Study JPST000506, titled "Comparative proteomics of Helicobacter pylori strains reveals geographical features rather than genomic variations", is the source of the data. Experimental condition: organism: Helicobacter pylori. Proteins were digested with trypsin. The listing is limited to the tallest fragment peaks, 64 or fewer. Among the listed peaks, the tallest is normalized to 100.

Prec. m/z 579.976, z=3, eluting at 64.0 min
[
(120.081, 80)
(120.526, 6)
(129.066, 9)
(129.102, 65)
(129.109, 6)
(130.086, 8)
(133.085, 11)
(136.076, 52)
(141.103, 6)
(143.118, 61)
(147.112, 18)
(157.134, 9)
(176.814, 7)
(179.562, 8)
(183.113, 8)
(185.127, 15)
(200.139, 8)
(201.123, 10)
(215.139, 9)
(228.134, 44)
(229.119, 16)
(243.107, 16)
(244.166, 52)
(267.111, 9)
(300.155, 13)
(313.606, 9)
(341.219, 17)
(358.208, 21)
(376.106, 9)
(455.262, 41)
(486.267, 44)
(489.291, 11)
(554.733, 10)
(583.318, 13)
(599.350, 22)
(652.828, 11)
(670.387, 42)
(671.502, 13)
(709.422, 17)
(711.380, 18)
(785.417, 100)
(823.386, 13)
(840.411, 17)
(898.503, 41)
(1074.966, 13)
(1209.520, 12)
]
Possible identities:
1. [+57.0215]-IGLNQQEIDAIQNPK - 75%
2. something unlisted - 25%
Ion assignments:
147.112	y1
244.166	y2
358.208	y3
486.267	y4
599.350	y5
670.387	y6
785.417	y7
898.503	y8
228.134	b2
341.219	b3
455.262	b4
583.318	b5
711.380	b6
840.411	b7
129.102	y1-H2O
130.086	y1-NH3
823.386	b7-NH3
143.118	a1
200.139	a2
157.134	int. AI-CO
185.127	int. AI
201.123	int. ID-CO
229.119	int. ID
243.107	int. NQ
300.155	int. IDA